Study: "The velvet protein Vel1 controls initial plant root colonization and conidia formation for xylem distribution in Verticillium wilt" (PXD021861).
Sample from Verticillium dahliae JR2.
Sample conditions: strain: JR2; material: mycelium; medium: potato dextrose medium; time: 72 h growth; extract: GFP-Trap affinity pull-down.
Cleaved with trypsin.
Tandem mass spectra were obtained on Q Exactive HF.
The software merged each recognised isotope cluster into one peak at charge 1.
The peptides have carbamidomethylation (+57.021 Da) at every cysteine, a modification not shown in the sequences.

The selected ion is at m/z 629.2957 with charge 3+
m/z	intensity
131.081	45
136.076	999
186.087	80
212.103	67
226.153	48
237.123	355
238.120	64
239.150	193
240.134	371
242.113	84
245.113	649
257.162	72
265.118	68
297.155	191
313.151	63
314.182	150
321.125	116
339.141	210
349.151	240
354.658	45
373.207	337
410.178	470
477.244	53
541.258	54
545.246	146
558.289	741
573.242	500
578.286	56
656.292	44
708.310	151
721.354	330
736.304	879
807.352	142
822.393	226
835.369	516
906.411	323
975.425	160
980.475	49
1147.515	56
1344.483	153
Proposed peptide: SNHAYYVASATYGQKPE (firm, 99%)
Modifications: none
Error: +0.5 ppm
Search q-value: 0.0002
Observed mass: 1884.865 Da
Fragment annotation:
| m/z | ion |
|---|---|
| 136.08 | immonium Y |
| 186.09 | internal GQ |
| 226.15 | internal KP |
| 237.12 | internal TY-CO |
| 245.11 | y2 |
| 257.16 | internal QK |
| 265.12 | internal TY |
| 314.18 | internal GQK |
| 339.14 | b3 |
| 349.15 | internal YGQ |
| 373.21 | y3 |
| 410.18 | b4 |
| 477.24 | internal YGQK |
| 541.26 | y5-NH3 |
| 545.25 | a5 |
| 558.29 | y5 |
| 573.24 | b5 |
| 656.29 | b12-NH3(2+) |
| 708.31 | a6 |
| 721.35 | y6 |
| 736.30 | b6 |
| 822.39 | y7 |
| 835.37 | b7 |
| 906.41 | b8 |
| 975.43 | b9-H2O |
| 980.48 | y9 |
| 1147.52 | b11-H2O |